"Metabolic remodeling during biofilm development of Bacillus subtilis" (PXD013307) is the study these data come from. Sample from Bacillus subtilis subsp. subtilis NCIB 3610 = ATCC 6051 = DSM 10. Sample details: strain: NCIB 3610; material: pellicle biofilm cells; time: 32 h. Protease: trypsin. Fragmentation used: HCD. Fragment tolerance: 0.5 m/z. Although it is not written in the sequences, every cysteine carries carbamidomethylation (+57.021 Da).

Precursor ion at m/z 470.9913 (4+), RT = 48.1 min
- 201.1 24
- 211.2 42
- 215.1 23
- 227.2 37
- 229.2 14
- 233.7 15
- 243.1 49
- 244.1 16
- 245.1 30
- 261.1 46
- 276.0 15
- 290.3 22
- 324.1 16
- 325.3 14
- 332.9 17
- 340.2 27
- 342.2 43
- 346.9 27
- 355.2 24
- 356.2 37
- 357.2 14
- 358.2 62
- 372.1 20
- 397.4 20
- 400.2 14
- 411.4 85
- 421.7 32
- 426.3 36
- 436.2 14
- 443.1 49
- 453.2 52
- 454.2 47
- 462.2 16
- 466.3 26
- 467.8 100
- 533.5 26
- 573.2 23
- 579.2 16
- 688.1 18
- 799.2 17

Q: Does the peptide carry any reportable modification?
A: No modification to report.

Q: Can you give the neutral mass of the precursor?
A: That works out to 1879.936 Da: (m/z − 1.00728) × 4.

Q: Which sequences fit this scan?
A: GRDHLLELMQDFAHAK (prob. 0.99)

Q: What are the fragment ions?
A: b8++ = 467.8, b7++ = 411.4, b9+++ = 356.2, y4+ = 426.3, b6++ = 346.9, b9++ = 533.5, b4+ = 466.3, y3+ = 355.2, y2-NH3+ = 201.1, y5+ = 573.2, b5++ = 290.3, y10+++ = 397.4, y6+ = 688.1, b5+ = 579.2, b4++ = 233.7

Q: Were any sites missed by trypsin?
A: The count is 1, after R2.

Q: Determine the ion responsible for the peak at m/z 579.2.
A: Ion: b5+. m/z: 579.2. Corresponds to the first 5 residues (GRDHL), charge 1+.

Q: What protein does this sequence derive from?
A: Stage IV sporulation protein A (spoIVA, P35149), residues 332 to 347.